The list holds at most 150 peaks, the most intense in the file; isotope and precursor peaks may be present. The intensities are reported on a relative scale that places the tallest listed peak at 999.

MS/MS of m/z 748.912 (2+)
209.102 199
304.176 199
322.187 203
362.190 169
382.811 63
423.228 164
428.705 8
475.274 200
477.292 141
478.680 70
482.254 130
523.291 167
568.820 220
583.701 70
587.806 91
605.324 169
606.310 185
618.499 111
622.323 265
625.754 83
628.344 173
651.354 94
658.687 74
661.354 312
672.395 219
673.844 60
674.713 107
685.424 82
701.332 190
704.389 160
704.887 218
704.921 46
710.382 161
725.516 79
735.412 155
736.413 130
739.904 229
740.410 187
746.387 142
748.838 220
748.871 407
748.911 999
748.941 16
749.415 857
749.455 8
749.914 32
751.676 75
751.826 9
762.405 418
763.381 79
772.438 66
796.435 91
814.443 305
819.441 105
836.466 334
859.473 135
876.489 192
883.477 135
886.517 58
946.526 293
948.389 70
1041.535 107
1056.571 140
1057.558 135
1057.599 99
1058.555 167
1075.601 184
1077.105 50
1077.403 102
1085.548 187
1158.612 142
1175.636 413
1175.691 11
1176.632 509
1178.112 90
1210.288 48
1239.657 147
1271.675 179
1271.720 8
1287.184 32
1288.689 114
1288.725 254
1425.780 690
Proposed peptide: AHITQALTWLSQK (prob. 0.99)
Molecular formula: C68H109N19O19 | Monoisotopic mass: 1495.8147 Da | Backbone bonds with an ion: 8 of 12 | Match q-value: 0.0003 | Observed mass: 1495.809 Da | Stretches of unproven order: W9-K13
Peaks accounted for:
- 661.354: y5
- 762.405: y6
- 946.526: y8
- 1175.636: y10
- 1288.725: y11
- 1425.780: y12
- 209.102: b2
- 322.187: b3
- 423.228: b4
- 622.323: b6
- 735.412: b7
- 836.466: b8
- 1056.571: y9-18
- 1057.558: y9-17
- 1158.612: y10-17
- 1271.720: y11-17
- 704.389: y12-18^2
- 704.887: y12-17^2
- 304.176: b3-18
- 819.441: b8-17
- 739.904: prec-18^2
- 748.911: prec^2
- 736.413: b7 isotope
- 740.410: prec-18^2 isotope
- 749.415: prec^2 isotope
- 749.914: prec^2 2nd isotope
- 1058.555: y9-17 isotope
- 1176.632: y10 isotope

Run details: Digestion protease: trypsin.